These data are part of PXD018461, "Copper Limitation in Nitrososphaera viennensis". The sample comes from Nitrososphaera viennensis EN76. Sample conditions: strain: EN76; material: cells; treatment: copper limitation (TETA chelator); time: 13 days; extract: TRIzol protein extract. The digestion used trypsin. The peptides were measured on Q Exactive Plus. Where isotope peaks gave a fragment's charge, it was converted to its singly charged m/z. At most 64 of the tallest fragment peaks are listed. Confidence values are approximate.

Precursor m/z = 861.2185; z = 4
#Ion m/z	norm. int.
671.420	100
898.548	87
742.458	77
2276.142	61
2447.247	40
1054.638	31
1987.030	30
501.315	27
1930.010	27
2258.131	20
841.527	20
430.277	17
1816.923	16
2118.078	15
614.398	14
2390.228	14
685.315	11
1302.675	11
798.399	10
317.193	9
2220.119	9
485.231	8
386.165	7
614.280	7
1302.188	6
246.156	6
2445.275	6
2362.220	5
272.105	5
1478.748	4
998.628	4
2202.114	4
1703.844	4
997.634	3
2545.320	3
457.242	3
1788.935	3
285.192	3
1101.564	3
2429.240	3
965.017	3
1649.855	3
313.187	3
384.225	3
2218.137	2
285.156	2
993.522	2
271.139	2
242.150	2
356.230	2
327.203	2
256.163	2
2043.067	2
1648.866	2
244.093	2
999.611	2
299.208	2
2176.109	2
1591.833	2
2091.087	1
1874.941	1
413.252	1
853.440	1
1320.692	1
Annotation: 246.156 -> y2 | 317.193 -> y3 | 430.277 -> y4 | 501.315 -> y5 | 614.398 -> y6 | 671.420 -> y7 | 742.458 -> y8 | 841.527 -> y9 | 898.548 -> y10 | 1054.638 -> y12 | 271.139 -> b3 | 386.165 -> b4 | 485.231 -> b5 | 614.280 -> b6 | 685.315 -> b7 | 798.399 -> b8 | 965.017 -> b18++ | 993.522 -> b19++ | 2218.137 -> b21 | 2445.275 -> b24 | 413.252 -> y4-NH3 | 2258.131 -> b22-NH3 | 457.242 -> a5 | 242.150 -> internal AGI | 244.093 -> internal QD | 285.156 -> internal GVAG | 313.187 -> internal GVGV | 327.203 -> internal GIGV
Top candidate: AAQDVEAIKAEADRAYLIGMTGIGVGVAGIAIAAR
Match confidence: 0.99
Mods: none | Chemical formula: C150H253N43O47S | Precursor mass error: -0.0 ppm | Share of listed intensity explained: 62% | Cleavages seen: 20 of 34 | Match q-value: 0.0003 | Source protein: Uncharacterized protein (NVIE_014340, A0A060HK50) | Taxon: Nitrososphaera viennensis | Neutral mass: 3440.845 Da | Residues whose order the peaks leave open: A1-Q3, K9-I18, M20-T21, G22-I23, A34-R35